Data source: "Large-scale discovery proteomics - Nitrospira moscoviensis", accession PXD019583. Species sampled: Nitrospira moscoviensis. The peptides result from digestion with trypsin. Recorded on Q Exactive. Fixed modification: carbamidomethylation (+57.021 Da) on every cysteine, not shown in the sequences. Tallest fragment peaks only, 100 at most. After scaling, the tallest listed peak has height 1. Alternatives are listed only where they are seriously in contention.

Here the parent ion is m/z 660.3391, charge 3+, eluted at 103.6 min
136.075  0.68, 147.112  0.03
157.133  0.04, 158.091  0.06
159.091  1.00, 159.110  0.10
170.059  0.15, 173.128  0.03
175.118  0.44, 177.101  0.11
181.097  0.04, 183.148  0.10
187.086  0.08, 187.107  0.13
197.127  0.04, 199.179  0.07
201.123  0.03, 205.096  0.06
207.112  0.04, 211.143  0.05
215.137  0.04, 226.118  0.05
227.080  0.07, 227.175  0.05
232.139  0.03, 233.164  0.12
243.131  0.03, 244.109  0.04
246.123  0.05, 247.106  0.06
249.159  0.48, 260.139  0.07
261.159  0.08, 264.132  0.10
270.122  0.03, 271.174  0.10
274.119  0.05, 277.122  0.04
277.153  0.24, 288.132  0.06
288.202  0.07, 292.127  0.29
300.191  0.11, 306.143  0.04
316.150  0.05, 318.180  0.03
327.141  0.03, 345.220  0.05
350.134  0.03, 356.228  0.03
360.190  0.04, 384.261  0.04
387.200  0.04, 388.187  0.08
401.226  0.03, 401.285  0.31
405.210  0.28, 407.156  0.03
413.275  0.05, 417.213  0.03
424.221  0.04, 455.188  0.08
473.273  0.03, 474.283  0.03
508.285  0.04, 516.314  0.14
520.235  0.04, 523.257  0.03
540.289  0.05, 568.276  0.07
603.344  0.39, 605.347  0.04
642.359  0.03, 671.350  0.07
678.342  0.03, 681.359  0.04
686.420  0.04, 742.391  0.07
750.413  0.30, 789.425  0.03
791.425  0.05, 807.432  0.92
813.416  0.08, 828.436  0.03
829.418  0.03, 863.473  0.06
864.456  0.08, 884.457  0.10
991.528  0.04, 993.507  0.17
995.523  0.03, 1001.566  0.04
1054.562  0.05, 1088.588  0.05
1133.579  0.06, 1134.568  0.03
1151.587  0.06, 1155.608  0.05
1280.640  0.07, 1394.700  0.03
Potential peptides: {"LYQYLFGTWGFSDIIR": 0.99}
PTMs: none; Mass error: -1.7 ppm; Cleavages seen: 13 of 15; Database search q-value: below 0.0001; Measured neutral mass: 1977.995 Da; Order not fixed by the main ion series: L1-Y2, G7-T8
What each peak is: imm Y at 136.075; y1-NH3 at 158.091; imm W at 159.091; y1 at 175.118; internal FG-CO at 177.101; internal II-CO at 199.179; internal FG at 205.096; internal II at 227.175; internal LF-CO at 233.164; internal WG at 244.109; a2 at 249.159; internal TW-CO at 260.139; internal LF at 261.159; internal YQ-CO at 264.132; internal TW-H2O at 270.122; y2-NH3 at 271.174; b2 at 277.153; internal TW at 288.132; y2 at 288.202; internal YQ at 292.127; internal FGT at 306.143; internal SDI at 316.150; internal LFG at 318.180; internal FSD at 350.134; y3-NH3 at 384.261; b3-H2O at 387.200; b3-NH3 at 388.187; y3 at 401.285; b3 at 405.210; internal GFSD at 407.156; internal YLF at 424.221; internal YQY at 455.188; y4 at 516.314; b4 at 568.276; y5 at 603.344; b5 at 681.359; y6 at 750.413; y7-H2O at 789.425; y7 at 807.432; y8 at 993.507; y10-H2O at 1133.579; y10 at 1151.587; y11-H2O at 1280.640; y12-NH3 at 1394.700